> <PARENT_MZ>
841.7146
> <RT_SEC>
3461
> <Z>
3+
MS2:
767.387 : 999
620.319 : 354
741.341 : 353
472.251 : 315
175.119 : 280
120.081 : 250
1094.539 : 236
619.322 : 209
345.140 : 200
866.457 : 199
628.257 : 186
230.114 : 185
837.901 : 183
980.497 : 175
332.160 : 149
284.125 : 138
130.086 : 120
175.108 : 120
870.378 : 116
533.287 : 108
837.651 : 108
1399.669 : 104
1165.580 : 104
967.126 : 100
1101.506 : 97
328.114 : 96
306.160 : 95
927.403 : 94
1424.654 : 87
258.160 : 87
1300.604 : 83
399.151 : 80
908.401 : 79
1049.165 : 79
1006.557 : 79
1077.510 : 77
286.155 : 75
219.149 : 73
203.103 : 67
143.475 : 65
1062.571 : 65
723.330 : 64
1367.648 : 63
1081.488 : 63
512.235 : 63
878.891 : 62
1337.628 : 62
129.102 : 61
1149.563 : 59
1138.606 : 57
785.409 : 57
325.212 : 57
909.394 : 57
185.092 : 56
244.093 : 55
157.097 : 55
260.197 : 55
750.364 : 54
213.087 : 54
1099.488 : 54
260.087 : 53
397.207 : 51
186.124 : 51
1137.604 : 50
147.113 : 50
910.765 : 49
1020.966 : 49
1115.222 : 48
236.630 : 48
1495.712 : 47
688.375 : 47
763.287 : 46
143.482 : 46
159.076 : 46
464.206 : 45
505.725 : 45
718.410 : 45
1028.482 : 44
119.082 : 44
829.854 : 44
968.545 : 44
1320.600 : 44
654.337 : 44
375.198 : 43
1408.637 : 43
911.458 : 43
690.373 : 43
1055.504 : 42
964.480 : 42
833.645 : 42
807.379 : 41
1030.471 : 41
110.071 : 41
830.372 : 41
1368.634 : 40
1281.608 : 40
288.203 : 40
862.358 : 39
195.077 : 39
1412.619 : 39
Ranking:
* TQDPDAIEGTASD(cam)ANNVFSNLMR [90%]
Error: -4.9 ppm | Share of listed intensity explained: 53% | Bond coverage: 17 of 22 | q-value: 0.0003 | Source protein: Condensin complex subunit dpy-26 (dpy-26, G5EGE9) | Residues the ladder does not order: T1-Q2, P4-A6, T10-A11, N20-L21
Annotation: 120.081 is immonium F, 159.076 is int. GT, 175.119 is y1, 213.087 is b2-NH3, 230.114 is b2, 244.093 is int. QD, 260.087 is int. SD(cam), 284.125 is int. PDA, 306.160 is y2, 328.114 is b3-NH3, 345.140 is b3, 397.207 is int. PDAI, 399.151 is int. DPDA, 533.287 is y4, 620.319 is y5, 628.257 is b6, 723.330 is b7-H2O, 741.341 is b7, 750.364 is y6-NH3, 767.387 is y6, 866.457 is y7, 870.378 is b8, 909.394 is b9-H2O, 927.403 is b9, 980.497 is y8, 1077.510 is y9-NH3, 1081.488 is b11-H2O, 1094.539 is y9, 1099.488 is b11, 1165.580 is y10, 1320.600 is y11-NH3, 1337.628 is y11, 1424.654 is y12

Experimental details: Taxon: Caenorhabditis elegans. The sample: treatment: BS3 cross-linking; dose: 0.5 mM BS3; extract: in-gel trypsin digest of cross-linked bands. Digest: trypsin. Data acquired on Orbitrap Ascend.